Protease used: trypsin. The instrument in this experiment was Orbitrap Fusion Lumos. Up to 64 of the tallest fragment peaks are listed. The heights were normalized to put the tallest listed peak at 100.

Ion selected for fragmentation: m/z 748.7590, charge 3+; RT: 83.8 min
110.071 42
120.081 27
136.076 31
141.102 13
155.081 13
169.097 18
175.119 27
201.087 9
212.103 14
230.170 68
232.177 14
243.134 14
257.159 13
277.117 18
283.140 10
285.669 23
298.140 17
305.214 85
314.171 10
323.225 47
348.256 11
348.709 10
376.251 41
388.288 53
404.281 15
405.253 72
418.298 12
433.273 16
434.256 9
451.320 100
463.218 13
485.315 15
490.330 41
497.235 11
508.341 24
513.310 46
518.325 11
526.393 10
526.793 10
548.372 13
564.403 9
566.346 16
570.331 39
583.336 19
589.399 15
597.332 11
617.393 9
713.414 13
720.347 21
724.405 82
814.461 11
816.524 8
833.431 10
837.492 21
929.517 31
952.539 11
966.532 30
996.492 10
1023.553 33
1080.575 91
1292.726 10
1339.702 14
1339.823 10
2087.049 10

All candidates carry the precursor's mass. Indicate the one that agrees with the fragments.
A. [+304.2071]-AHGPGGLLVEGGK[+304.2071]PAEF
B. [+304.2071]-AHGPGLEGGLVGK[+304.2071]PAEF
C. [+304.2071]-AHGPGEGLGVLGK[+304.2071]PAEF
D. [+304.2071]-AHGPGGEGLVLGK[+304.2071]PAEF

[+304.2071]-AHGPGLEGGLVGK[+304.2071]PAEF, labeled B. b and y ions matched to peaks: 9 for A, 14 for B, 11 for C and 10 for D.

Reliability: 99%
Assigned peaks: b(9) (1080.575), tag ion (305.214), b(5) (724.405), b(2) (513.310), immonium H (110.071), b(1) (376.251), b(3) (570.331), b(8) (1023.553), b(7) (966.532), immonium F (120.081), b(3)^2+ (285.669), b(6) (837.492), y(2)-18 (277.117), internal PAE (298.140), internal VGK[+304.2071] (589.399), a(2) (485.315), internal GPG (212.103), y(4) (463.218), b(2)^2+ (257.159), b(10)^2+ (597.332), y(6) (952.539), a(1) (348.256), b(11) (1292.726)